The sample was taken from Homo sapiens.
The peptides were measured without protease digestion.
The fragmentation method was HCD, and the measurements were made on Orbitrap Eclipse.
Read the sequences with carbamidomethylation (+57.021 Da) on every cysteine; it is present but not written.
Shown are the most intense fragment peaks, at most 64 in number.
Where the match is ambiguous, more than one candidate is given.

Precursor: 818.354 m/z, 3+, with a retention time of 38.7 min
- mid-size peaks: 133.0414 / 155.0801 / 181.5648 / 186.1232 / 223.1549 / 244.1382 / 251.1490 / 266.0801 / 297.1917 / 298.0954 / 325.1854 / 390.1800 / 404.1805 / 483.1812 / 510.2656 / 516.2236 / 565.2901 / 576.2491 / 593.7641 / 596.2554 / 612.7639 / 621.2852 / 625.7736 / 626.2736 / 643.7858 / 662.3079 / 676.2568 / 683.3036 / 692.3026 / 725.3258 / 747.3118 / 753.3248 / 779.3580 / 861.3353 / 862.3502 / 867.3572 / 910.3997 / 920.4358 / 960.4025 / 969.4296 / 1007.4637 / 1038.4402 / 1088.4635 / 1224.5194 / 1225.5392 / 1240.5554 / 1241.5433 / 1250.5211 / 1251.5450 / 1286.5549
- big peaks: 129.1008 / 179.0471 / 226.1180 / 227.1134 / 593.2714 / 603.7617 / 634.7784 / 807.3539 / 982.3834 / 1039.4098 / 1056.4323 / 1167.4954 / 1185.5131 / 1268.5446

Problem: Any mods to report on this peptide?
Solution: No, none.

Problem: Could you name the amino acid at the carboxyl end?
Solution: Cysteine (C).

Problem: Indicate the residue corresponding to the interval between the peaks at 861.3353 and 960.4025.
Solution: The gap amounts to 99.0672; the matching residue is valine (V) at residue mass 99.0684.

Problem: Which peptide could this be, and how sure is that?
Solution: SRYWCNDGKTPGAVNACHLSC 0.99

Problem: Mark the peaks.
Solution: 982.3834 (b7), 1185.5131 (y11), 634.7784 (b10²⁺), 1167.4954 (b9), 1039.4098 (b8), 227.1134 (b2-NH3), 226.1180 (int. PGA), 179.0471 (y1), 1268.5446 (b10), 861.3353 (y7), 266.0801 (y2), 753.3248 (b5), 516.2236 (y4), 155.0801 (int. PG), 626.2736 (b10-NH3²⁺), 251.1490 (int. HL), 867.3572 (b6), 625.7736 (b10-H2O²⁺), 1240.5554 (a10), 1088.4635 (y10), 186.1232 (int. GK), 960.4025 (y8), 1250.5211 (b10-H2O), 676.2568 (y5), 325.1854 (int. PGAV), 969.4296 (b17²⁺), 244.1382 (b2), 133.0414 (immonium C(cam)), 390.1800 (b3-NH3), 1286.5549 (y12), 576.2491 (b4-NH3), 683.3036 (b11²⁺), 643.7858 (y12²⁺), 298.0954 (int. CH), 223.1549 (int. HL-CO), 483.1812 (b7-NH3²⁺), 510.2656 (int. PGAVNA)

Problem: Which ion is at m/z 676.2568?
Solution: That's y5 at m/z 676.2568, in other words the last 5 residues (CHLSC), charge 1+.